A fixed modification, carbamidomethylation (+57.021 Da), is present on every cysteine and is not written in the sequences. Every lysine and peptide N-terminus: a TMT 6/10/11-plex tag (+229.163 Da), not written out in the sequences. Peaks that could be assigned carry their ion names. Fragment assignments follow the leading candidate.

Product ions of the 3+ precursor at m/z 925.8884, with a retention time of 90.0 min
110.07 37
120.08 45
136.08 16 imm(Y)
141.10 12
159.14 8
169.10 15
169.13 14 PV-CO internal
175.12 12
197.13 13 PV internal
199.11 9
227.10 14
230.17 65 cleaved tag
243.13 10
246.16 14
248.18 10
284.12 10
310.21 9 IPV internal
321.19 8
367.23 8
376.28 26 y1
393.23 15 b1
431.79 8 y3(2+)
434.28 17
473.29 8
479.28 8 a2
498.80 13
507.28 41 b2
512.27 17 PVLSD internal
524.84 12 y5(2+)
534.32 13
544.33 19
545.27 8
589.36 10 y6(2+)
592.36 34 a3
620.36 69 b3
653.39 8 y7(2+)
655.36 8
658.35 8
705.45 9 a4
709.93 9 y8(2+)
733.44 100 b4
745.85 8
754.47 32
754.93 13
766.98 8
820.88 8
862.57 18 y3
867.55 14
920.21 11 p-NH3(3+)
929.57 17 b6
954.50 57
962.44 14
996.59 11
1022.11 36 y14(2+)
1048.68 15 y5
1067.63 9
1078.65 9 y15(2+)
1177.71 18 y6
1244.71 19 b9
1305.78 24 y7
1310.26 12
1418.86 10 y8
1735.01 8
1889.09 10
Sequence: YNIIPVLSDILQESVKEK
Probability: 99%
Other candidates: -
Modified residues: only the fixed ones | Calculated mass: 2774.6402 Da | Matched intensity: 56% | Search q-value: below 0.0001 | Species: Mus musculus | Neutral mass: 2774.643 Da

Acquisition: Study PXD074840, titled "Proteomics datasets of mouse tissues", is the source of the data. Organism of origin: Mus musculus. Proteolytic enzyme: trypsin. Spectra from Orbitrap Exploris 240, fragmentation method HCD.